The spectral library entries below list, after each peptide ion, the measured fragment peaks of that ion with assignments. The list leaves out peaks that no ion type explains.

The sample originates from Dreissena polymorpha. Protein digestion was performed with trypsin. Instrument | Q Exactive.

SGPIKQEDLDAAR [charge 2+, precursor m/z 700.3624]
101.072 / 32 (imm Q)
127.087 / 42 (GP-CO internal)
155.082 / 66 (GP internal)
158.093 / 34 (y1-NH3)
175.119 / 344 (y1)
183.149 / 732 (PI-CO internal)
211.145 / 136 (PI internal)
242.113 / 643 (b3)
246.156 / 34 (y2)
317.193 / 513 (y3)
327.202 / 620 (a4)
339.239 / 104 (PIK internal)
355.199 / 176 (b4)
432.219 / 70 (y4)
523.269 / 264 (y9^2+)
545.305 / 350 (y5)
579.811 / 37 (y10^2+)
611.351 / 101 (b6)
628.336 / 279 (y11^2+)
656.844 / 84 (y12^2+)
657.346 / 96 (y12^2+ isotope)
660.331 / 231 (y6)
691.356 / 84 (p-H2O^2+)
691.852 / 119 (p-NH3^2+)
771.368 / 35 (y7-H2O)
789.372 / 412 (y7)
855.423 / 79 (b8)
899.423 / 162 (y8-H2O)
900.408 / 338 (y8-NH3)
917.432 / 999 (y8)
1045.527 / 768 (y9)
1158.613 / 189 (y10)
Estimated probability: 99%

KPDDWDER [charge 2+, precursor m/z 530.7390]
84.045 / 38 (imm E-H2O)
84.081 / 999 (imm K-NH3)
101.108 / 39 (a1)
102.055 / 34 (imm E)
112.087 / 25 (imm R-NH3)
175.119 / 273 (y1)
226.156 / 40 (b2)
304.161 / 372 (y2)
466.688 / 75 (y7^2+)
522.221 / 24 (p-NH3^2+)
605.265 / 102 (y4)
720.292 / 113 (y5)
757.309 / 34 (b6)
835.315 / 119 (y6)
932.374 / 307 (y7)
Estimated probability: 99%

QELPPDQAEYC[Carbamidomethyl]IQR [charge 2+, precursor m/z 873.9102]
175.119 / 72 (y1)
183.149 / 20 (LP-CO internal)
211.143 / 12 (LP internal)
213.087 / 76 (PD internal)
230.113 / 114 (a2)
240.097 / 163 (b2-H2O)
241.079 / 66 (b2-NH3)
258.108 / 289 (b2)
286.149 / 14 (y2-NH3)
303.178 / 32 (y2)
310.139 / 82 (PPD internal)
341.145 / 33 (PDQ internal)
353.181 / 122 (b3-H2O)
354.165 / 44 (b3-NH3)
371.192 / 193 (b3)
416.260 / 16 (y3)
438.195 / 48 (PPDQ internal)
509.233 / 40 (PPDQA internal)
541.228 / 11 (PDQAE internal)
576.288 / 52 (y4)
638.276 / 49 (PPDQAE internal)
640.292 / 124 (y10^2+)
679.809 / 17 (y11-H2O^2+)
680.308 / 46 (y11-NH3^2+)
688.816 / 999 (y11^2+)
739.355 / 121 (y5)
864.901 / 41 (p-H2O^2+)
868.396 / 108 (y6)
939.430 / 120 (y7)
1049.483 / 17 (y8-H2O)
1050.467 / 40 (y8-NH3)
1067.487 / 187 (y8)
1182.525 / 137 (y9)
1262.545 / 16 (y10-NH3)
1279.572 / 423 (y10)
1358.614 / 14 (y11-H2O)
1359.589 / 20 (y11-NH3)
1376.624 / 653 (y11)
1489.694 / 66 (y12)
Estimated probability: 99%

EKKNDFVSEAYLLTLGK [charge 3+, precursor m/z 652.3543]
136.076 / 999 (imm Y)
143.118 / 246 (LG-CO internal)
147.113 / 411 (y1)
171.113 / 165 (LG internal)
186.124 / 112 (y2-H2O)
187.108 / 61 (y2-NH3)
187.144 / 131 (LT-CO internal)
189.087 / 141 (SE-CO internal)
197.128 / 128 (LT-H2O internal)
199.071 / 101 (SE-H2O internal)
201.123 / 130 (y4-NH3^2+)
204.135 / 342 (y2)
207.112 / 64 (AY-CO internal)
215.139 / 142 (LT internal)
217.081 / 209 (SE internal)
235.109 / 134 (AY internal)
240.135 / 162 (b2-H2O)
249.159 / 175 (YL-CO internal)
277.154 / 126 (YL internal)
288.119 / 154 (SEA internal)
317.224 / 201 (y3)
418.268 / 417 (y4)
531.352 / 304 (y5)
644.436 / 433 (y6)
744.367 / 178 (b6-H2O)
760.401 / 123 (b13-H2O^2+)
807.499 / 320 (y7)
843.451 / 63 (b7-H2O)
861.456 / 125 (b7)
878.547 / 249 (y8)
1007.567 / 132 (y9)
1094.608 / 287 (y10)
Estimated probability: 99%